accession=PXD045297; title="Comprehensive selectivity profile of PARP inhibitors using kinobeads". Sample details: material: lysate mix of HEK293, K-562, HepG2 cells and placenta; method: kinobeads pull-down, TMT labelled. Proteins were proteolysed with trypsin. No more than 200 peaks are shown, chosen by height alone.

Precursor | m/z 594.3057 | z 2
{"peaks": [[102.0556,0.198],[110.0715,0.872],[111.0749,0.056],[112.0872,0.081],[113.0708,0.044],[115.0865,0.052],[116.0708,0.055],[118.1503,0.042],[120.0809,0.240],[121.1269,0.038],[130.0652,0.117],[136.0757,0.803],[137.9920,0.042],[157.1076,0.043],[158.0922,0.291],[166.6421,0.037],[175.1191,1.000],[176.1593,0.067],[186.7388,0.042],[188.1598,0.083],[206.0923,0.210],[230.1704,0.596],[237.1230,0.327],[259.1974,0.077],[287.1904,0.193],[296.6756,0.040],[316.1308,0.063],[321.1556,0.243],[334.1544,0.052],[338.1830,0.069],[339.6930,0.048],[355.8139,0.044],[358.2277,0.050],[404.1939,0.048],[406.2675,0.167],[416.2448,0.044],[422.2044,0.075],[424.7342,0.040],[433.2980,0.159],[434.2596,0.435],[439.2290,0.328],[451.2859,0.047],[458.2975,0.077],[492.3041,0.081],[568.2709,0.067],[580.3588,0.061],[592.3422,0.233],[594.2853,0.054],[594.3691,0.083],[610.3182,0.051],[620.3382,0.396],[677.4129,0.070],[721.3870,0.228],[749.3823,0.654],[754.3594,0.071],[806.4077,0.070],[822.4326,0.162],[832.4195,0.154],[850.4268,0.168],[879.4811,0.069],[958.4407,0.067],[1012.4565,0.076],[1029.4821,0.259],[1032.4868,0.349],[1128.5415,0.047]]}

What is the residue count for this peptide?
It has 7 residues.

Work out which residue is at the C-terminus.
Arginine, symbol R.

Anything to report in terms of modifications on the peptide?
Yes, specifically a TMT 6/10/11-plex tag on the N-terminus.

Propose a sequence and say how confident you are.
[TMT6plex]-GFWETYR (0.99)

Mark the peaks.
175.12 y1, 338.18 y2, 439.23 y3, 568.27 y4, 754.36 y5, 287.19 b1, 434.26 b2, 620.34 b3, 749.38 b4, 850.43 b5, 157.11 y1-18, 158.09 y1-17, 321.16 y2-17, 422.20 y3-17, 416.24 b2-18, 832.42 b5-18, 259.20 a1, 406.27 a2, 592.34 a3, 721.39 a4, 822.43 a5, 316.13 int. WE, 334.15 int. FW, 102.06 imm(E), 112.09 imm(R-17), 120.08 imm(F), 136.08 imm(Y), 230.17 tag ion

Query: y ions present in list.
y1, y2, y3, y4 and y5.

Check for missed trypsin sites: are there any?
No site was missed.

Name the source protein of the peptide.
LIM domain kinase 1 (LIMK1, P53667), residues 627 to 633.